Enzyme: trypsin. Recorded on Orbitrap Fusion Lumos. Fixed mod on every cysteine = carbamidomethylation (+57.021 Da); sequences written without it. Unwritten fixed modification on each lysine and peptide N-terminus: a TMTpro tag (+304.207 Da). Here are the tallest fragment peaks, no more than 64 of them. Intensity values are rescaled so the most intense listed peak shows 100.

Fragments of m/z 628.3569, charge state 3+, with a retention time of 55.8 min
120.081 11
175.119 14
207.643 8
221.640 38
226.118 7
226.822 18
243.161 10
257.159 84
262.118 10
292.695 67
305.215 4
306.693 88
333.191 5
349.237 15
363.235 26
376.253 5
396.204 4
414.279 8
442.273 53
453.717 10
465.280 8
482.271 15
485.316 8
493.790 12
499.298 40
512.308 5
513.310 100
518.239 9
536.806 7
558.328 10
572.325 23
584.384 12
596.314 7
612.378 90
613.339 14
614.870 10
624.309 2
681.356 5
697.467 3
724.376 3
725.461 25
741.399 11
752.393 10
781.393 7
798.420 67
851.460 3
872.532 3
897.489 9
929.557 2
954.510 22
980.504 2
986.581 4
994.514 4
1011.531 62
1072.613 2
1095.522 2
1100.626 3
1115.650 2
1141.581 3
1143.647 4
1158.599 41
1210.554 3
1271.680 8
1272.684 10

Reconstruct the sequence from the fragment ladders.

With m/z 628.3569 and charge 3+, the precursor has a neutral mass of 1882.049 Da.

y series (read from the C-terminus; start 19.018, water plus a proton):
y1 175.119: +156.101 = R
y? 499.298: +324.179 = unidentified residues
y? 613.339: +114.041 = N
y? 741.399: +128.060 = Q
y? 798.420: +57.021 = G
y? 897.489: +99.069 = V
y? 954.510: +57.021 = G
y? 1011.531: +57.021 = G
y? 1158.599: +147.068 = F
y? 1271.680: +113.081 = L/I
What is left from the last y ion to MH+: 611.38 = unidentified residues

For the b series, read from the N-terminus and start from a proton (1.007):
b1 442.273: +441.266 = H with the terminal +304.21
b2 513.310: +71.037 = A
b3 612.378: +99.068 = V
b4 725.461: +113.083 = L/I
b5 872.532: +147.071 = F
b6 929.557: +57.025 = G
b7 986.581: +57.024 = G

Result: HAVLFGGVGQN<324.179>R, incomplete where a mass is shown. I and L are not distinguished.

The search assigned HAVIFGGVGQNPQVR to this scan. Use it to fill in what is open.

The gap of 324.179 is PQV, calculated 324.180.
Calculated mass 1882.050 Da; observed 1882.049 Da.

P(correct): 0.99
Interpreted peaks:
- y1, 175.12
- y4, 499.30
- y5, 613.34
- y6, 741.40
- y7, 798.42
- y8, 897.49
- y9, 954.51
- y10, 1011.53
- y11, 1158.60
- y12, 1271.68
- b1, 442.27
- b1++, 221.64
- b2, 513.31
- b2++, 257.16
- b3, 612.38
- b3++, 306.69
- b4, 725.46
- b4++, 363.24
- b5, 872.53
- b6, 929.56
- b6++, 465.28
- b7, 986.58
- b7++, 493.79
- y4-NH3, 482.27
- y5-NH3, 596.31
- y6-NH3, 724.38
- y7-NH3, 781.39
- y10-NH3, 994.51
- y11-NH3, 1141.58
- a1, 414.28
- a2, 485.32
- a3, 584.38
- a4, 697.47
- int PQ, 226.12
- int FGG, 262.12
- imm F, 120.08
- intact tag, 305.22
- y12 isotope, 1272.68
Looks chimeric with: AHYDDEVAYITER/3 at m/z 629.31, with y5 681.36, y6 752.39, y7 851.46, y8 980.50, y10 1210.55